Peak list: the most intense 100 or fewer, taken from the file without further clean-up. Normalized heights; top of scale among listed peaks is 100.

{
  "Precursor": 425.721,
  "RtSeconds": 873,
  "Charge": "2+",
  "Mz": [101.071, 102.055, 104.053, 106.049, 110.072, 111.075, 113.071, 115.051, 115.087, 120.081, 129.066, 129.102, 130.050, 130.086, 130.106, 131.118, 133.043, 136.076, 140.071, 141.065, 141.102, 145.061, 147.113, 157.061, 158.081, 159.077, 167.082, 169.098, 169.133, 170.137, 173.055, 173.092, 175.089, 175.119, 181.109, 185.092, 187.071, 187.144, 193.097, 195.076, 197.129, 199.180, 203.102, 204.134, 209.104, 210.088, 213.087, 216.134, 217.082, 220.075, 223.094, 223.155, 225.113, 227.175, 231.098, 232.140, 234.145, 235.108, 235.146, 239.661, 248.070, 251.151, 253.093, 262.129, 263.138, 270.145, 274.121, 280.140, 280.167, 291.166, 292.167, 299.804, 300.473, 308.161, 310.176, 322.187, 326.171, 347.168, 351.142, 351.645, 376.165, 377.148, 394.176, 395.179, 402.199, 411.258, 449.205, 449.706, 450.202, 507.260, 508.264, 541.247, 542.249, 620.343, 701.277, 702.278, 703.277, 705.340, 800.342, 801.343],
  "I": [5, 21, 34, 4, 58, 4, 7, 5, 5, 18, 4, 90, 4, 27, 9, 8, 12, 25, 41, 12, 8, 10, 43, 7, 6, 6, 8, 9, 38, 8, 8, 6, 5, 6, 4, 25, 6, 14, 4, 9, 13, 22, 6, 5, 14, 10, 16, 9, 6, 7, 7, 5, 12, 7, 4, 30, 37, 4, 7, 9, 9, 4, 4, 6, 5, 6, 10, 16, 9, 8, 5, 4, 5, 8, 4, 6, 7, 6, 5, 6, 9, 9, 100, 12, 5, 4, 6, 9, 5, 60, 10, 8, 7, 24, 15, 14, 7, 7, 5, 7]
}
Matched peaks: 147.113: y1 +K, 234.145: y2 +S, 394.176: y3 +C[Carbamidomethyl], 507.260: y4 +I, 620.343: y5 +L, 231.098: b2 +ET, 129.102: y1-H2O, 130.086: y1-NH3, 216.134: y2-H2O, 376.165: y3-H2O, 377.148: y3-NH3, 213.087: b2-H2O, 326.171: b3-H2O, 102.055: a1, 203.102: a2, 133.043: C(cam) immonium, 130.106: y1-H2O iso1, 235.146: y2 iso1, 395.179: y3 iso1, 508.264: y4 iso1
Hits:
#1 ETLIC[Carbamidomethyl]SK (99%)
Modified residues: carbamidomethylation on C5
Elemental formula: C35H63N9O13S
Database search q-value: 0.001
Species: Salmo salar

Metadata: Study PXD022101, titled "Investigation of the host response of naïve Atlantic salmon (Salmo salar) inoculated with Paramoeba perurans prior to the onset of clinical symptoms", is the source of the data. Organism(s): Salmo salar. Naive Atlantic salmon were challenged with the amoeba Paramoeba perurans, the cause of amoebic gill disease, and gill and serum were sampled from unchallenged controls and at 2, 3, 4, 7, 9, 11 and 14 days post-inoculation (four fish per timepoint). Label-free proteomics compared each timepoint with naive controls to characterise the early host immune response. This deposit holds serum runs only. The proteins underwent trypsin digestion. Peptides were fragmented with HCD and the spectra were recorded on Q Exactive.